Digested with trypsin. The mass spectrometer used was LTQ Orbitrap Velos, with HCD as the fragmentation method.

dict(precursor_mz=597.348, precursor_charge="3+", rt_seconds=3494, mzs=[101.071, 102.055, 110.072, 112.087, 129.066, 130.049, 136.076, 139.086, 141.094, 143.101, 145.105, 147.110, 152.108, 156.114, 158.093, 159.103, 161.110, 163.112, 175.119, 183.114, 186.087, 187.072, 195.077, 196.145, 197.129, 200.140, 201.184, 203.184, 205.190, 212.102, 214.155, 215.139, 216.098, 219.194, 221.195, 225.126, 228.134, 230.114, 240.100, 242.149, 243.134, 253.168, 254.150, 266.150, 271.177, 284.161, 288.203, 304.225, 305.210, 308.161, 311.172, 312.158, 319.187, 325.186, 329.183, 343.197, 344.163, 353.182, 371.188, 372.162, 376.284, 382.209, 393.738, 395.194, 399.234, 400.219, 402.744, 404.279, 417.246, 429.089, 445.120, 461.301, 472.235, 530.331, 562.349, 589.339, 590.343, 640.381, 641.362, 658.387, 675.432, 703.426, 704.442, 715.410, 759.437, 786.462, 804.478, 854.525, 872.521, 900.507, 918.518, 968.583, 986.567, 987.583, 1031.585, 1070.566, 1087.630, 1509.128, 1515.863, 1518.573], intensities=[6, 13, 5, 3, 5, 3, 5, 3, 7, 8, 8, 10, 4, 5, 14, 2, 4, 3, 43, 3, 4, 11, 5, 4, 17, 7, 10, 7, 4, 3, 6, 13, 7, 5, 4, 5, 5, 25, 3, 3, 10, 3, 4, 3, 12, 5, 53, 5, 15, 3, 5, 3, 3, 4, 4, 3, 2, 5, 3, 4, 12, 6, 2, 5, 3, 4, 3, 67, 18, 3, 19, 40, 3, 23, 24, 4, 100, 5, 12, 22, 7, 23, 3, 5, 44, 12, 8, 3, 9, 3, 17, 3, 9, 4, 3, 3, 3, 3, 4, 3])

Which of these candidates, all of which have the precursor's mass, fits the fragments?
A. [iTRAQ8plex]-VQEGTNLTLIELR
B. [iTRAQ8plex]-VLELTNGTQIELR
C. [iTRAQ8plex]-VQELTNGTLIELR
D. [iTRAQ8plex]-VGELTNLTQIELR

Option: D; peptide: [iTRAQ8plex]-VGELTNLTQIELR.

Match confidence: very high
Explained peaks: y1 +R = 175.119, y2 +L = 288.203, y3 +E = 417.246, y4 +I = 530.331, y5 +Q = 658.387, y6 +T = 759.437, y7 +L = 872.521, y8 +N = 986.567, b1 +[iTRAQ8plex]-V = 404.279, b2 +G = 461.301, b3 +E = 590.343, b4 +L = 703.426, b5 +T = 804.478, b6 +N = 918.518, y1-NH3 = 158.093, y2-NH3 = 271.177, y3-H2O = 399.234, y3-NH3 = 400.219, y5-H2O = 640.381, y5-NH3 = 641.362, y7-H2O = 854.525, b5-H2O = 786.462, b6-H2O = 900.507, a1 = 376.284, a3 = 562.349, a4 = 675.432, internal GE = 187.072, internal LT-H2O = 197.129, internal NL-CO = 200.140, internal TQ-H2O = 212.102, internal QI-CO = 214.155, internal LT = 215.139, internal TN = 216.098, internal EL-H2O = 225.126, internal NL = 228.134, internal TQ = 230.114, internal QI = 242.149, internal EL = 243.134, internal LTN-H2O = 311.172, internal LTQ-H2O = 325.186, internal LTN = 329.183, internal LTQ = 343.197, internal QIE-H2O = 353.182, internal QIE = 371.188, internal TQIE = 472.235, imm(Q) = 101.071, imm(E) = 102.055, imm(R-NH3) = 112.087, cleaved tag = 305.210, b4+i = 704.442, y8+i = 987.583